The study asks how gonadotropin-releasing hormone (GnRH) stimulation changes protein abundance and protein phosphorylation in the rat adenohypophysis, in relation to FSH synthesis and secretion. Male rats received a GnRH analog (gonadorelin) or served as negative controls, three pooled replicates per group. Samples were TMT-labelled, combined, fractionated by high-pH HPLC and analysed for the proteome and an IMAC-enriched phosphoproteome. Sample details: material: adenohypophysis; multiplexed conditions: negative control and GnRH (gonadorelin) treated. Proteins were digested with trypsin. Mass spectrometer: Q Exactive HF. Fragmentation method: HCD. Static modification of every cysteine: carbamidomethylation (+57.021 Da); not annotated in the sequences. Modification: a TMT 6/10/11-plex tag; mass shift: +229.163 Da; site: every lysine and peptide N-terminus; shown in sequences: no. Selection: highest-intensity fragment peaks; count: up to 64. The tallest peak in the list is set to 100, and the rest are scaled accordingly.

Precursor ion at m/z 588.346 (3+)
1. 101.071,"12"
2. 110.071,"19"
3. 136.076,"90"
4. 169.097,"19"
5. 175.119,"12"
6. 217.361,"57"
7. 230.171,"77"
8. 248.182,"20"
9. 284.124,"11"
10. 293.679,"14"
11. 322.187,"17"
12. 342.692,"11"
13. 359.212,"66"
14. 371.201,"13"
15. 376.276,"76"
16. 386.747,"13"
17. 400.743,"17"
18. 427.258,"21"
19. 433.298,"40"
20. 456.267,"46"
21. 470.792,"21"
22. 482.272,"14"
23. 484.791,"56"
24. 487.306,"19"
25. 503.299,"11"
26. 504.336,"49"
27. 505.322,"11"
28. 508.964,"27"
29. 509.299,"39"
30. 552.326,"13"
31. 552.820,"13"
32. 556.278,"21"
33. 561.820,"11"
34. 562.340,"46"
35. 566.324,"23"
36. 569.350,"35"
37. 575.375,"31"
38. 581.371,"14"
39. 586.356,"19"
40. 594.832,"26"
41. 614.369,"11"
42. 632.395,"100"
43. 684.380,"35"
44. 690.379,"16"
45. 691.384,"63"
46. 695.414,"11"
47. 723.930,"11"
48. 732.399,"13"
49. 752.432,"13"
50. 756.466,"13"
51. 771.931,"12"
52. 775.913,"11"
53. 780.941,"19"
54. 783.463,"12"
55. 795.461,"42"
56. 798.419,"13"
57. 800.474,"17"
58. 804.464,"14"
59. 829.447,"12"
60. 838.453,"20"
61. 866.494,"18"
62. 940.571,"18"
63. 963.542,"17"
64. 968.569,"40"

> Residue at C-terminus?
Residue: lysine (K).

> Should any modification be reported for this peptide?
None.

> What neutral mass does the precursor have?
The value is 1762.016 Da, the product of (m/z − 1.00728) and 3.

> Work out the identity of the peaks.
376.276 y1 +K, 504.336 y2 +Q, 575.375 y3 +A, 632.395 y4 +G, 795.461 y5 +Y, 866.494 y6 +A, 963.542 y7 +P, 482.272 y7²⁺, 586.356 b3 +RAE, 293.679 b3²⁺, 800.474 b5 +IT, 400.743 b5²⁺, 968.569 b7 +PA, 484.791 b7²⁺, 566.324 b8²⁺ +Y, 594.832 b9²⁺ +G, 487.306 y2-NH3, 783.463 b5-NH3, 101.071 immonium Q, 136.076 immonium Y, 230.171 whole tag

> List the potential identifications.
1. RAEITPAYGAQK (0.99)

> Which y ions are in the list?
y1, y2, y3, y4, y5, y6 and y7.